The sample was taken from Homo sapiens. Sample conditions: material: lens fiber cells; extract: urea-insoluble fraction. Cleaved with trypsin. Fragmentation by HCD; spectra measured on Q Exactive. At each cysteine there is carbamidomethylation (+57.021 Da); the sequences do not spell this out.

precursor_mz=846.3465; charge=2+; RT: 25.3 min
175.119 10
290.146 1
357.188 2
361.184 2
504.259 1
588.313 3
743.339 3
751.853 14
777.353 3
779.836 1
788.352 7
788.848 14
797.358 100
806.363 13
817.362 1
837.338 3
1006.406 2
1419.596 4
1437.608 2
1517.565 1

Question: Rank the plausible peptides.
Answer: RAEFSGECS(+79.97)NLADR - confident

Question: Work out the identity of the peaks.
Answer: y1 = 175.119, y2 = 290.146, b3 = 357.188, y3 = 361.184, b4 = 504.259, y5 = 588.313, b7 = 777.353, parent-98^2 = 797.358, y7-98 = 817.362, parent-18^2 = 837.338, b9-98 = 1006.406, b13-98 = 1419.596, y13-98 = 1437.608, b13 = 1517.565